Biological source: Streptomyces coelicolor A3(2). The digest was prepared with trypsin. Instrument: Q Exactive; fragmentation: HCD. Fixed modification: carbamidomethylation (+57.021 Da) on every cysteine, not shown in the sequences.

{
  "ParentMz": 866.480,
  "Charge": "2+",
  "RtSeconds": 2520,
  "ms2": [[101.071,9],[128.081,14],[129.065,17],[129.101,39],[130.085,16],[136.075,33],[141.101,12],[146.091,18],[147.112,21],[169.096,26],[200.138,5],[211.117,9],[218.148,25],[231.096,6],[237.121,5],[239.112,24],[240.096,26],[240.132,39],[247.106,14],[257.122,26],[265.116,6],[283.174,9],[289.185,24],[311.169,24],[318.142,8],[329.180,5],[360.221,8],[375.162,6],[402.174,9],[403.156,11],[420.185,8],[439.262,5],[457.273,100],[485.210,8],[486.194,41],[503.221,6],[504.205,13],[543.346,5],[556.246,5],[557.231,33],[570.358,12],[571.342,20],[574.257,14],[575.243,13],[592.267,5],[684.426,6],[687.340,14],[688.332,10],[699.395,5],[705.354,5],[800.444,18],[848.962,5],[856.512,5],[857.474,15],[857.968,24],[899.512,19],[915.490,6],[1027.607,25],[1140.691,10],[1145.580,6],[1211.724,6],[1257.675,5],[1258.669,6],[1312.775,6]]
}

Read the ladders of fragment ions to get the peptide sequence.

Taking the precursor at m/z 866.480 with its charge of 2+, we get a neutral mass of 1730.945 Da.

The y-ion series, read from the C-terminus, with a start of 19.018 (water plus a proton):
y1 147.112: +128.094 = K
y2 218.148: +71.036 = A
y3 289.185: +71.037 = A
y4 360.221: +71.036 = A
y5 457.273: +97.052 = P
y6 570.358: +113.085 = L/I
y7 699.395: +129.037 = E
y8 800.444: +101.049 = T
y9 899.512: +99.068 = V
y10 1027.607: +128.095 = K
y11 1140.691: +113.084 = L/I
y12 1211.724: +71.033 = A
y13 1312.775: +101.051 = T
From the last y ion to the whole peptide (MH+): 419.18 = an unresolved gap

Beginning at a proton (1.007), read the b ions from the N-terminus:
b2 257.122: +256.115 = perhaps Q + Q
b3 420.185: +163.063 = Y
b5 592.267: +172.082 = a gap consistent with A + T
b6 705.354: +113.087 = L/I

From these steps alone: [256.115 Da]YTALKVTELPAAAK. Any L could be I.

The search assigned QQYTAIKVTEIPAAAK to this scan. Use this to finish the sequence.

Gap 256.115 -> QQ (256.117)
The peptide's calculated mass is 1730.957 Da.

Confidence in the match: near certain
Peak labels: 101.071 = a1, 129.101 = y1-H2O, 130.085 = y1-NH3, 136.075 = imm(Y), 141.101 = internal PA-CO, 147.112 = y1, 169.096 = internal PA, 200.138 = y2-H2O, 218.148 = y2, 231.096 = internal TE, 237.121 = internal YT-CO, 239.112 = b2-H2O, 240.096 = b2-NH3, 240.132 = internal PAA, 247.106 = internal YT-H2O, 257.122 = b2, 265.116 = internal YT, 289.185 = y3, 311.169 = internal PAAA, 360.221 = y4, 402.174 = b3-H2O, 403.156 = b3-NH3, 420.185 = b3, 457.273 = y5, 503.221 = b4-H2O, 504.205 = b4-NH3, 570.358 = y6, 574.257 = b5-H2O, 575.243 = b5-NH3, 592.267 = b5, 687.340 = b6-H2O, 699.395 = y7, 705.354 = b6, 800.444 = y8, 857.474 = precursor-H2O^2+, 857.968 = precursor-NH3^2+, 899.512 = y9, 915.490 = b8-NH3, 1027.607 = y10, 1140.691 = y11, 1145.580 = b10-NH3, 1211.724 = y12, 1257.675 = b11-H2O, 1258.669 = b11-H2O 13C, 1312.775 = y13